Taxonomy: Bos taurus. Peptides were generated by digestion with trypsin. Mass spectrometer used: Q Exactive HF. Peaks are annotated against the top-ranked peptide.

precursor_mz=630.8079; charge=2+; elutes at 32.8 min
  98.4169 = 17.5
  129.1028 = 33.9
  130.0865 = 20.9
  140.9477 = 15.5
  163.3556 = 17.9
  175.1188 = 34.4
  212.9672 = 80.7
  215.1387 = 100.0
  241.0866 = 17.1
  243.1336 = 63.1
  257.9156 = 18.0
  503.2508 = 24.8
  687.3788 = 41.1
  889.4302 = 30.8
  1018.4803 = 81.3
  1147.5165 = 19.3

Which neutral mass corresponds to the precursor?
(m/z − 1.00728) × 2 = 1259.601 Da.

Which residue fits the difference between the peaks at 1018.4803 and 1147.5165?
With a residue mass of 129.0426, glutamate (E) matches the gap of 129.0362.

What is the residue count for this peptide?
Length: 11 residues.

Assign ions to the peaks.
| m/z | ion |
|---|---|
| 175.1188 | y1 |
| 503.2508 | y4 |
| 687.3788 | y6 |
| 889.4302 | y8 |
| 1018.4803 | y9 |
| 1147.5165 | y10 |
| 243.1336 | b2 |
| 215.1387 | a2 |

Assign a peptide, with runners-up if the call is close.
LEESDALQEAR
Chance of being right: 0.99

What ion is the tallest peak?
The identity of the m/z 215.1387 peak is a2: the first 2 residues (LE), charge 1+, minus CO.